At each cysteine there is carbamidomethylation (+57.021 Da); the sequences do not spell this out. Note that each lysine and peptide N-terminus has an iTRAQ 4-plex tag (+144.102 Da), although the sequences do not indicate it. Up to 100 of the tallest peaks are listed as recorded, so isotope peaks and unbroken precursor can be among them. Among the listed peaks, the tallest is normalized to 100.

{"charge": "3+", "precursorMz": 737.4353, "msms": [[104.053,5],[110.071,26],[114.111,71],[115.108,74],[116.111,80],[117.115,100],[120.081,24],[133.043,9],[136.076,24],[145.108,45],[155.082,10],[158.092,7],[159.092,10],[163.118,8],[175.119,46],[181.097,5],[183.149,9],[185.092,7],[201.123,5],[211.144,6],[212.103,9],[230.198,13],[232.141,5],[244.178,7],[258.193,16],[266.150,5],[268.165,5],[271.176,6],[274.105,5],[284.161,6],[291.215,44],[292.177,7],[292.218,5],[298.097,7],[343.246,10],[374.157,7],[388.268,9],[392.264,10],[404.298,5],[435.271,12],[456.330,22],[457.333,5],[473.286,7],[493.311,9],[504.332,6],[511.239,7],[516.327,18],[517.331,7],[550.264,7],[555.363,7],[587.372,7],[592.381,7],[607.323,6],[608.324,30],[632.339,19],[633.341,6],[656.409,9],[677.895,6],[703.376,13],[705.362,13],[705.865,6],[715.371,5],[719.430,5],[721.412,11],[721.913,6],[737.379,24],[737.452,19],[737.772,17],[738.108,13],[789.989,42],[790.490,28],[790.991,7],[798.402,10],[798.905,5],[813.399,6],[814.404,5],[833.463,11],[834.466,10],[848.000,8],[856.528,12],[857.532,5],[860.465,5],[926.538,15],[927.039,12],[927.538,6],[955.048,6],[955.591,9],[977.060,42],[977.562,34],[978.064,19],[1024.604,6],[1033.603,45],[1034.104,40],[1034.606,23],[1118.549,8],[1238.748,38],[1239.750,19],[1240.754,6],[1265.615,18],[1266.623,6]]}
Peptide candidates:
1) LTSADALRPSVVSITGPLIR (99%)
PTMs: only the fixed ones
Calculated mass: 2209.2916 Da
Precursor error: -3.4 ppm
Share of listed intensity explained: 54%
Backbone bonds with an ion: 11 of 19
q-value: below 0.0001
Species: Mus musculus
Residues whose order the peaks leave open: S3-D5, L7-R8, P9-V11, G16-I19
Peaks accounted for: 114.111 [reporter ion], 115.108 [reporter ion], 116.111 [reporter ion], 117.115 [reporter ion], 145.108 [whole tag], 158.092 [y1-NH3], 175.119 [y1], 230.198 [a1], 258.193 [b1], 266.150 [int. PSV-H2O], 268.165 [int. GPL], 271.176 [y2-NH3], 274.105 [int. SAD], 284.161 [int. PSV], 555.363 [y5], 632.339 [b5], 633.341 [b5 iso1], 656.409 [y6], 677.895 [b12²⁺], 703.376 [b6], 721.412 [b13²⁺], 721.913 [b13²⁺ iso1], 789.989 [y15²⁺], 790.490 [y15²⁺ iso1], 790.991 [y15²⁺ iso2], 856.528 [y8], 857.532 [y8 iso1], 926.538 [y18²⁺], 927.039 [y18²⁺ iso1], 927.538 [y18²⁺ iso2], 955.591 [y9], 977.060 [y19²⁺], 977.562 [y19²⁺ iso1], 978.064 [y19²⁺ iso2], 1238.748 [y12], 1239.750 [y12 iso1], 1240.754 [y12 iso2]

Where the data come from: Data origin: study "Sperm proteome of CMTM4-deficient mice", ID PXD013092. The biological source of the sample is Mus musculus. Proteins were digested with trypsin. The measurements were made on Q Exactive.